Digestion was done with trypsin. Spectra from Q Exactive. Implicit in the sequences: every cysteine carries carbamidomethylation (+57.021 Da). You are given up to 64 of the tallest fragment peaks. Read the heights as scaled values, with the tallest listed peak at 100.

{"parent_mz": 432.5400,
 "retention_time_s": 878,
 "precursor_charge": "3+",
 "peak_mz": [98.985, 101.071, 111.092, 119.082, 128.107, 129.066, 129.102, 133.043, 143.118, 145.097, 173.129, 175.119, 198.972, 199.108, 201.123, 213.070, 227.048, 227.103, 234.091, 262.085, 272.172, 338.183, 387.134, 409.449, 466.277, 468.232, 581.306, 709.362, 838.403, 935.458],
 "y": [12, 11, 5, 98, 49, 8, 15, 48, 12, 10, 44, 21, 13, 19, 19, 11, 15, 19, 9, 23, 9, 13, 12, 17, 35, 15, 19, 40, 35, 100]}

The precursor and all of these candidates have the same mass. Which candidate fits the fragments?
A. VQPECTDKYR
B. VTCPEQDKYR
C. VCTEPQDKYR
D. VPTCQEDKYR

B, namely VTCPEQDKYR.

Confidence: very strong, 99%
Fragment annotation: 175.12 [y_1], 338.18 [y_2], 466.28 [y_3], 581.31 [y_4], 709.36 [y_5], 838.40 [y_6], 935.46 [y_7], 468.23 [y_7(2+)], 201.12 [b_2], 173.13 [a_2], 199.11 [internal-PE-28], 227.10 [internal-PE], 234.09 [internal-TC-28], 262.09 [internal-TC], 387.13 [internal-CPE], 101.07 [immonium Q], 133.04 [immonium C(cam)]